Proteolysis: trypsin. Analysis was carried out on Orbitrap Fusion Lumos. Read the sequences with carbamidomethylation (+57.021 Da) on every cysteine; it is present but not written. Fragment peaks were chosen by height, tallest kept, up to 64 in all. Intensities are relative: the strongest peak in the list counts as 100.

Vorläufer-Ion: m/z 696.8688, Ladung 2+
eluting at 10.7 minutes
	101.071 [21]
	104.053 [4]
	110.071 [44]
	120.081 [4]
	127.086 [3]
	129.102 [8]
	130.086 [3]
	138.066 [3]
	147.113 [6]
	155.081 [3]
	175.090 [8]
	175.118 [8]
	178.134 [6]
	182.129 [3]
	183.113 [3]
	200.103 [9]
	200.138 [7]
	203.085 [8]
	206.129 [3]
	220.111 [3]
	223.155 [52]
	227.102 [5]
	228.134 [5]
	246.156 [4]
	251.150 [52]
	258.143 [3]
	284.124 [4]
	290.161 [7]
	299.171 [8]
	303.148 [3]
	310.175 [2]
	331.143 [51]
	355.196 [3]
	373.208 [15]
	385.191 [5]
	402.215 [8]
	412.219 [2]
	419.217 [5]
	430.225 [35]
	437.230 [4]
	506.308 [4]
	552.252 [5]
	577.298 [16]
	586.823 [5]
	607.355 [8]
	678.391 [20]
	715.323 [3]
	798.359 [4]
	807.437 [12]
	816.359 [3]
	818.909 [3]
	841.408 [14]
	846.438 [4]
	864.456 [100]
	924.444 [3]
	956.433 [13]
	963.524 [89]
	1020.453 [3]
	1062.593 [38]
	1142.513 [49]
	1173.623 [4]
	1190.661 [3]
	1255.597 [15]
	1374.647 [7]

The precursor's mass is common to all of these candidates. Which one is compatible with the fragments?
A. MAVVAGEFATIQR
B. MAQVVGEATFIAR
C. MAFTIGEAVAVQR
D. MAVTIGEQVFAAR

B, peptide MAQVVGEATFIAR. How many b and y ions match? 4 for A, 12 for B, 3 for C and 4 for D.

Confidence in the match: 99%
Peak labels:
* 175.118 = y1
* 246.156 = y2
* 506.308 = y4
* 607.355 = y5
* 678.391 = y6
* 807.437 = y7
* 864.456 = y8
* 963.524 = y9
* 1062.593 = y10
* 1190.661 = y11
* 203.085 = b2
* 331.143 = b3
* 846.438 = y8-H2O
* 1173.623 = y11-NH3
* 586.823 = y11-H2O 2+
* 175.090 = a2
* 303.148 = a3
* 200.103 = AQ internal
* 200.138 = QV-CO internal
* 228.134 = QV internal
* 299.171 = AQV internal
* 101.071 = immonium Q
* 104.053 = immonium M
* 120.081 = immonium F